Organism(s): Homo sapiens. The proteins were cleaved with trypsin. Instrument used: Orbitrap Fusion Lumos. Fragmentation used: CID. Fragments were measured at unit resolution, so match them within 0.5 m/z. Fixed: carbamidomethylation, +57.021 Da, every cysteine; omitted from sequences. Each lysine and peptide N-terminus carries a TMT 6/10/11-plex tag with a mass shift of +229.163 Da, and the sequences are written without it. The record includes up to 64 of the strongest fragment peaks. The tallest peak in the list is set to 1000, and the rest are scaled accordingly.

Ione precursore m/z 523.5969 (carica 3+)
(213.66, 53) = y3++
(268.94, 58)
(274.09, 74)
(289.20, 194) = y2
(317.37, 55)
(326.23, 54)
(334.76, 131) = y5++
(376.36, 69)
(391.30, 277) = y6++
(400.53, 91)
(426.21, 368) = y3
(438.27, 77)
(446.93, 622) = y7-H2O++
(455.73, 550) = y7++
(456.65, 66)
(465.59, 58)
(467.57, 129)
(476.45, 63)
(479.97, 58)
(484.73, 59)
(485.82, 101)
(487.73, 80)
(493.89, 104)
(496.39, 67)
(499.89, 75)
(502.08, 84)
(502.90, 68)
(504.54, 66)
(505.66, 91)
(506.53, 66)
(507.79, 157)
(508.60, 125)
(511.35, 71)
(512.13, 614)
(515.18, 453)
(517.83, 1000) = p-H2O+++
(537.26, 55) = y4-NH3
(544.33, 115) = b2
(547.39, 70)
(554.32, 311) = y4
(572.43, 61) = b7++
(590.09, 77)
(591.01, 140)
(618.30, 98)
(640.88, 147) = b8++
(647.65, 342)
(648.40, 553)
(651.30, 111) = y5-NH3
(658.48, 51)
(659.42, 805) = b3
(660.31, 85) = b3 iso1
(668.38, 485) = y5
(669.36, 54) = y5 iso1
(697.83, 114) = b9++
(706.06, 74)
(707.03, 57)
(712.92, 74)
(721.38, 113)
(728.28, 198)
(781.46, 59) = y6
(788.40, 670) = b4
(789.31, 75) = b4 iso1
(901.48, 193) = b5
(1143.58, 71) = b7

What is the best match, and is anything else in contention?
WQDELNQHNR
Confidence: 0.99

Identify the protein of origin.
Cytosolic endo-beta-N-acetylglucosaminidase (ENGASE, Q8NFI3), residues 282 to 291.

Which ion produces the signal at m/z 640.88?
Peak m/z 640.88 -> b8++: the first 8 residues (WQDELNQH), charge 2+.